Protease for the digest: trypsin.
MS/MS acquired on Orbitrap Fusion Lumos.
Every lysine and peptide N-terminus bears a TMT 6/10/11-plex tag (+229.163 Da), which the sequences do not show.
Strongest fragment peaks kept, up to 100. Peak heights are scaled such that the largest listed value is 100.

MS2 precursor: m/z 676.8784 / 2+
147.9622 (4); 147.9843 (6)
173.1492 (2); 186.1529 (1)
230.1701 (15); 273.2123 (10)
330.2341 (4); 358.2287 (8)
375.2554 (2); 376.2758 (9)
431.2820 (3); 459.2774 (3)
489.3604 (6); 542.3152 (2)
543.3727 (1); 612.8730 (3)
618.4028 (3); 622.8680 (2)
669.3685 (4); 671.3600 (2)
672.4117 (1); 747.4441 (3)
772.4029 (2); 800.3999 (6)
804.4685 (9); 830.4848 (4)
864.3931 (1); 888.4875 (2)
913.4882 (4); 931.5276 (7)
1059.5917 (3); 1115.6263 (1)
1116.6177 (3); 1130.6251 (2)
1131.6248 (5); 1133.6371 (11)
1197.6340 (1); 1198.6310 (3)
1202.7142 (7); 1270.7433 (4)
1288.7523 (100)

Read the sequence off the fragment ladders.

For precursor m/z 676.8784 and charge 2+: neutral mass 1351.742 Da.

y-ion series, C-terminus onward, starting at 19.018 (water plus a proton):
y1 376.2758: +357.2580 = K(+229.16)
y2 489.3604: +113.0846 = L/I
y3 618.4028: +129.0424 = E
y4 747.4441: +129.0413 = E
Final y -> MH+: 605.31 = an unread stretch

Reading the b ions from the N-terminus, with a proton (1.007) as the start:
b1 358.2287: +357.2214 = Q with the terminal +229.16
b2 459.2774: +101.0487 = T
b ion 864.3931: +405.1157 = an unread stretch
Remaining mass between the last b ion and MH+ - H2O: 470.35 = possibly K(+229.16) + L/I (order not shown)

The complement of y 747.4441 lies 147.04 from b 459.2774: M(+15.99)

Match = QTM(ox)EELK, mass (calc.) = 1351.742 Da. Telling L from I takes more than these masses.

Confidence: 0.99
Ion assignments:
* 376.2758 = y_1 +K
* 489.3604 = y_2 +L
* 618.4028 = y_3 +E
* 747.4441 = y_4 +E
* 358.2287 = b_1 +Q
* 459.2774 = b_2 +T
* 864.3931 = b_5 +M(ox)EE
* 830.4848 = y_5-CH4SO
* 931.5276 = y_6-CH4SO
* 542.3152 = b_3-CH4SO
* 671.3600 = b_4-CH4SO
* 800.3999 = b_5-CH4SO
* 913.4882 = b_6-CH4SO
* 330.2341 = a_1
* 431.2820 = a_2
* 230.1701 = cleaved tag